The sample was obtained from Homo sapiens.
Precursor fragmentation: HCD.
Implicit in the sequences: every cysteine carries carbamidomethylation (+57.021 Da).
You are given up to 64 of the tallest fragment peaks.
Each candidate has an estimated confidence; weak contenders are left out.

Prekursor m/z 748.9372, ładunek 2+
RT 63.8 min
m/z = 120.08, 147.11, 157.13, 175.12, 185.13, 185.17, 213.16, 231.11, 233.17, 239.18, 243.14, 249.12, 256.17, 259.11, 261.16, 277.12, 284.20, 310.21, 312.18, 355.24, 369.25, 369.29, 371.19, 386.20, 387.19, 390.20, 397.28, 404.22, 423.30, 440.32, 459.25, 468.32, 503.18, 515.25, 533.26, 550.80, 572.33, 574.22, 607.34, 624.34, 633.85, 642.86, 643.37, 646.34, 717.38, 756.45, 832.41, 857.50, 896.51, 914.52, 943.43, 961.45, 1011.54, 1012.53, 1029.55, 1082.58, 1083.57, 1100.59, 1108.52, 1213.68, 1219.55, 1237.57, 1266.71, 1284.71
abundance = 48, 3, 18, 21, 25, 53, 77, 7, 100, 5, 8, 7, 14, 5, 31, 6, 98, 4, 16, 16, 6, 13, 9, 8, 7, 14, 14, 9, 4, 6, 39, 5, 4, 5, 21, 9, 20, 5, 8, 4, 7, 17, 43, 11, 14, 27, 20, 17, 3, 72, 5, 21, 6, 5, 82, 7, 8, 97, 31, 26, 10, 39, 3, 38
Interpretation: LVALADGTLAIFHR
P(correct): 0.99
Formula: C69H113N19O18
Monoisotopic mass: 1495.8511 Da
Error: +5.8 ppm
Explained intensity: 80%
Bonds covered: 12 of 13
Observed mass: 1495.860 Da
Order not fixed by the main ion series: L1-V2
Interpreted peaks: 120.08 = immonium F, 157.13 = internal-AL-CO, 175.12 = y1, 185.13 = internal-AL, 185.17 = a2, 213.16 = b2, 233.17 = internal-IF-CO, 256.17 = internal-ALA, 261.16 = internal-IF, 284.20 = b3, 312.18 = y2, 355.24 = internal-VALA, 369.29 = a4, 371.19 = internal-ALAD, 387.19 = internal-DGTL, 397.28 = b4, 440.32 = a5, 459.25 = y3, 468.32 = b5, 550.80 = y10++, 572.33 = y4, 607.34 = y11++, 633.85 = y12-H2O++, 642.86 = y12++, 643.37 = y5, 756.45 = y6, 857.50 = y7, 896.51 = y8-H2O, 914.52 = y8, 1011.54 = y9-H2O, 1012.53 = y9-NH3, 1029.55 = y9, 1082.58 = y10-H2O, 1083.57 = y10-H2O isotope, 1100.59 = y10, 1213.68 = y11, 1266.71 = y12-H2O, 1284.71 = y12